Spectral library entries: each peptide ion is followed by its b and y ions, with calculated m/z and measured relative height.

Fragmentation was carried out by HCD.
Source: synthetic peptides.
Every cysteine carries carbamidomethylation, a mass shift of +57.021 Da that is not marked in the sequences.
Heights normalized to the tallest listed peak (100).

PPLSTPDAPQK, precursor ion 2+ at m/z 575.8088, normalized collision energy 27
(147.113 22%) (y1)
(195.113 7%) (b2)
(275.171 5%) (y2)
(308.197 13%) (b3)
(372.224 39%) (y3)
(395.229 8%) (b4)
(443.261 96%) (y4)
(478.756 1%) (y9^2+)
(496.277 16%) (b5)
(527.282 100%) (y10^2+)
(558.288 7%) (y5)
(655.341 28%) (y6)
(708.356 93%) (b7)
(756.389 11%) (y7)
(779.393 50%) (b8)
(843.421 43%) (y8)
(956.505 23%) (y9)
(1004.505 21%) (b10)
(1053.557 30%) (y10)

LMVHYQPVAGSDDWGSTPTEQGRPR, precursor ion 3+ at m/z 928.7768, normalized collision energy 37
(175.119 10%) (y1)
(245.132 29%) (b2)
(272.172 26%) (y2)
(307.180 7%) (y5^2+)
(344.200 4%) (b3)
(428.273 3%) (y3)
(470.752 11%) (y8^2+)
(481.259 31%) (b4)
(485.294 5%) (y4)
(521.275 6%) (y9^2+)
(564.791 3%) (y10^2+)
(593.302 7%) (y11^2+)
(613.353 13%) (y5)
(644.323 19%) (b5)
(686.342 100%) (y12^2+)
(743.855 43%) (y13^2+)
(772.381 18%) (b6)
(800.367 3%) (b14^2+)
(801.369 4%) (y14^2+)
(844.885 2%) (y15^2+)
(873.396 14%) (y16^2+)
(908.914 14%) (y17^2+)
(940.496 19%) (y8)
(958.448 9%) (y18^2+)
(968.502 3%) (b8)
(1006.975 88%) (y19^2+)
(1071.004 14%) (y20^2+)
(1128.576 4%) (y10)
(1152.536 44%) (y21^2+)
(1185.597 6%) (y11)
(1221.065 9%) (y22^2+)
(1270.599 3%) (y23^2+)
(1298.620 2%) (b12)
(1371.676 15%) (y12)
(1486.703 3%) (y13)

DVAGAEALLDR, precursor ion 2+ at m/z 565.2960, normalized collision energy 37
(175.119 71%) (y1)
(215.103 96%) (b2)
(286.140 13%) (b3)
(290.146 15%) (y2)
(343.161 11%) (b4)
(403.230 27%) (y3)
(414.198 2%) (b5)
(516.314 32%) (y4)
(587.351 72%) (y5)
(716.394 47%) (y6)
(787.431 24%) (y7)
(844.452 84%) (y8)
(915.489 100%) (y9)

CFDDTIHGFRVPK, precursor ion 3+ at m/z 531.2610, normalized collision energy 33
(147.113 11%) (y1)
(244.166 23%) (y2)
(308.106 7%) (b2)
(343.234 4%) (y3)
(352.216 2%) (y6^2+)
(420.746 68%) (y7^2+)
(423.133 4%) (b3)
(445.179 1%) (b7^2+)
(477.288 6%) (y8^2+)
(499.335 6%) (y4)
(527.811 17%) (y9^2+)
(538.160 2%) (b4)
(585.325 34%) (y10^2+)
(639.208 2%) (b5)
(642.838 100%) (y11^2+)
(646.404 10%) (y5)
(703.425 82%) (y6)
(716.373 37%) (y12^2+)
(840.484 54%) (y7)
(953.568 5%) (y8)

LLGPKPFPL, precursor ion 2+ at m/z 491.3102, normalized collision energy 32
(227.175 20%) (b2)
(229.155 100%) (y2)
(284.197 4%) (b3)
(349.715 3%) (y6^2+)
(376.223 3%) (y3)
(473.276 22%) (y4)
(601.371 8%) (y5)
(606.397 2%) (b6)
(698.424 8%) (y6)
(753.466 41%) (b7)
(755.445 51%) (y7)
(868.529 13%) (y8)

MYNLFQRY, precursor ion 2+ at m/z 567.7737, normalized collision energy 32
(182.081 11%) (y1)
(295.111 19%) (b2)
(338.182 8%) (y2)
(409.154 22%) (b3)
(466.241 17%) (y3)
(522.238 2%) (b4)
(613.309 56%) (y4)
(726.393 33%) (y5)
(840.436 100%) (y6)
(1003.500 32%) (y7)

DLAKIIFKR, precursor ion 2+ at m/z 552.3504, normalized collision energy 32
(175.119 31%) (y1)
(229.118 37%) (b2)
(300.155 8%) (b3)
(303.214 5%) (y2)
(402.776 26%) (y6^2+)
(428.250 5%) (b4)
(438.295 37%) (y7^2+)
(450.282 23%) (y3)
(494.837 19%) (y8^2+)
(541.334 18%) (b5)
(563.366 71%) (y4)
(654.419 5%) (b6)
(676.450 100%) (y5)
(804.545 47%) (y6)
(875.583 44%) (y7)